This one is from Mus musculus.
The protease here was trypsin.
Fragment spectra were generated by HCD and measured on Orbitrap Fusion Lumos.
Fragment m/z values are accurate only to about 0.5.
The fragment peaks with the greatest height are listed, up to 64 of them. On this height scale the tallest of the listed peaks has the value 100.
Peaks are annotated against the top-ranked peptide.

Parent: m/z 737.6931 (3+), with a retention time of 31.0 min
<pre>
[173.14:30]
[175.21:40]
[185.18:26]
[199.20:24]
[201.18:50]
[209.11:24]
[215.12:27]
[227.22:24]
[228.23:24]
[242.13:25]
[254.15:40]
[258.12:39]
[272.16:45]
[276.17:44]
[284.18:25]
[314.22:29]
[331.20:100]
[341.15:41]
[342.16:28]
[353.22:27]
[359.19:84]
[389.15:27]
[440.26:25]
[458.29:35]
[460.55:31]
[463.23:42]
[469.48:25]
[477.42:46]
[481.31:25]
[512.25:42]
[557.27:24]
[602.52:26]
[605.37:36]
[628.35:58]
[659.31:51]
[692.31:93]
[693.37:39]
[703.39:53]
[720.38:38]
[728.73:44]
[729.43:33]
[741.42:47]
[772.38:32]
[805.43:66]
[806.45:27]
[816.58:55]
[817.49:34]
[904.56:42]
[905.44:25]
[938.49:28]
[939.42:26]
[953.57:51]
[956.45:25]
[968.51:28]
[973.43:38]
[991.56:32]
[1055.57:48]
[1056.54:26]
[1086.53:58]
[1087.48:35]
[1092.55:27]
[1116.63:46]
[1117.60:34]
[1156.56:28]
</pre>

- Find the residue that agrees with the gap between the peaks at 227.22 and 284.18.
  Gap: 56.96 | Match: glycine (G) | Residue mass: 57.02

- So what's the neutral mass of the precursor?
  By the relation M = (m/z − 1.00728) × 3, M is 2210.057 Da.

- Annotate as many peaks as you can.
  175.21 y1 +R, 359.19 y3 +PS, 458.29 y4 +V, 605.37 y5 +M[+15.9949], 692.31 y6 +S, 805.43 y7 +L, 968.51 y8 +Y, 628.35 y11(2+) +VTS, 729.43 y13(2+) +TT, 227.22 b2 +EP, 284.18 b3 +G, 956.45 b10, 440.26 y4-H2O, 209.11 b2-H2O, 353.22 b4-H2O, 481.31 b5-H2O, 938.49 b10-H2O, 199.20 a2, 1055.57 y9 or b11, 1156.56 y10 or b12, 693.37 y6 isotope, 806.45 y7 isotope

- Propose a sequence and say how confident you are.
  EPGSQPGTTTVTSYLSM[+15.9949]VPSR
Probability correct: 99%
Alternative assignments: none

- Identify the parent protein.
  Cd155 (Pvr, Q91WP1), residues 192 to 212.